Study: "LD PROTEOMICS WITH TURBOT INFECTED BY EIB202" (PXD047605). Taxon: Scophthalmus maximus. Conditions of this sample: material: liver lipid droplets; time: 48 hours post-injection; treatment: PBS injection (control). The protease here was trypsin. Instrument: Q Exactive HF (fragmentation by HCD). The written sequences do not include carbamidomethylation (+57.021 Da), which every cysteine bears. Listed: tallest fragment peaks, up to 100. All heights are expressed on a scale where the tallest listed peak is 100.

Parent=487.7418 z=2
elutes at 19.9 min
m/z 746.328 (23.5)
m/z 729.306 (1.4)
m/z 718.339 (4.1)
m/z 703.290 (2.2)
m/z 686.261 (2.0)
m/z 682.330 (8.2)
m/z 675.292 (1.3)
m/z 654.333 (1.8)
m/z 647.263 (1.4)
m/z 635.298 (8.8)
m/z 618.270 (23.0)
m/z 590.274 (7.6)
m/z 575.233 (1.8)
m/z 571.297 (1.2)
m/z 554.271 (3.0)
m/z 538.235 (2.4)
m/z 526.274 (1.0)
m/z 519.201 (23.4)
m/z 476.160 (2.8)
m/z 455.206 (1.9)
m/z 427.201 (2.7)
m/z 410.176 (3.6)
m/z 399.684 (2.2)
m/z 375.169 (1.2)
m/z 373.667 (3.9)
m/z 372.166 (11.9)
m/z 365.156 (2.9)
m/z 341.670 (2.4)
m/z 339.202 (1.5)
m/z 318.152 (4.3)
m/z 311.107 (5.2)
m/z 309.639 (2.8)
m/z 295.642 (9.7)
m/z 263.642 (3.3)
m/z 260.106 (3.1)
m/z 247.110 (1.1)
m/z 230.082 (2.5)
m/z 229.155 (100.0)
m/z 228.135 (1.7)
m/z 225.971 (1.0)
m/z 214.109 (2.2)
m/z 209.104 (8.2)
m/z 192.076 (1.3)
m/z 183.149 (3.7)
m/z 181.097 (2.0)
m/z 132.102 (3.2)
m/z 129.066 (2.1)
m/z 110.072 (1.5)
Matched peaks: H immonium = 110.072, y1 = 132.102, b2 = 209.104, internal VQ = 228.135, y2 = 229.155, internal M(+15.99)V = 247.110, b4²⁺ = 260.106, b5²⁺ = 309.639, internal YM(+15.99) = 311.107, y3-H2O = 339.202, b6-NH3²⁺ = 365.156, b3 = 372.166, b6²⁺ = 373.667, internal M(+15.99)VQ = 375.169, internal YM(+15.99)V = 410.176, b4-CH4SO = 455.206, b4 = 519.201, internal YM(+15.99)VQ = 538.235, b5-CH4SO = 554.271, a5 = 590.274, b5 = 618.270, b6-CH4SO = 682.330, b6-NH3 = 729.306, b6 = 746.328
Likeliest peptide: AHYM(+15.99)VQPL
Est. probability: 99%
PTMs: oxidation on M4 | Molecular formula: C44H67N11O12S | Calculated monoisotopic mass: 973.4691 Da | Bond coverage: 6 of 7 | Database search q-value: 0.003 | Order taken from the database: A1-H2